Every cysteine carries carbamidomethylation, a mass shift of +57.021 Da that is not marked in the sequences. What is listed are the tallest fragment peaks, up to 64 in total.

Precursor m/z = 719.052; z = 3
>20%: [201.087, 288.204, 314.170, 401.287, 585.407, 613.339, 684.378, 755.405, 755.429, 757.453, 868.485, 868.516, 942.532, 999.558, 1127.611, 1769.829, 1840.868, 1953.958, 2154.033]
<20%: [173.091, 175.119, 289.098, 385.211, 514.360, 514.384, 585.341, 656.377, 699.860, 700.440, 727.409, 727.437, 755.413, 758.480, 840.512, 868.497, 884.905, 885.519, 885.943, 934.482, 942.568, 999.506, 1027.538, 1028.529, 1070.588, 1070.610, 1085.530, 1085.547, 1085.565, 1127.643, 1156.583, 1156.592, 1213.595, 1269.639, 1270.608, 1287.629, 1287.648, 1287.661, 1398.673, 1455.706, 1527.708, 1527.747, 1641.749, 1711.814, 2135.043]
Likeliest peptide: RGSGVGVAALCGAGGQGDALILR [0.99]
Bond coverage: 16 of 22 | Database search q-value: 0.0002 | Precursor neutral mass: 2154.134 Da | Residues whose order the peaks leave open: R1-V7
Ion assignments: y1+ = 175.119, y2+ = 288.204, y3+ = 401.287, y5+ = 585.407, y6+ = 700.440, y7+ = 757.453, y8+ = 885.519, y9+ = 942.532, y10+ = 999.558, y11+ = 1070.588, y12+ = 1127.611, y13+ = 1287.648, b7+ = 613.339, b8+ = 684.378, b9+ = 755.413, b10+ = 868.497, b11+ = 1028.529, b12+ = 1085.547, b13+ = 1156.592, b14+ = 1213.595, b15+ = 1270.608, b16+ = 1398.673, b16++ = 699.860, b17+ = 1455.706, b19+ = 1641.749, b21++ = 934.482, y8-NH3+ = 868.485, y13-H2O+ = 1269.639, a7+ = 585.341, a8+ = 656.377, int(CGA) = 289.098

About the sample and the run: The study checks expression of a recombinant fusion protein (MPB70 C-terminal region with the SARS-CoV-2 spike receptor-binding domain) in Mycobacterium bovis BCG. Culture filtrate and cell lysate of parental BCG and recombinant BCG 70C-RBD were separated by SDS-PAGE, and bands near 40 and 60 kDa were analysed by LC-MS/MS. Recorded for this sample: organism: Mycobacterium bovis BCG; medium: Sauton medium; extract: SDS-PAGE gel band, in-gel trypsin digest. The protease here was trypsin. MS used: TripleTOF 5600.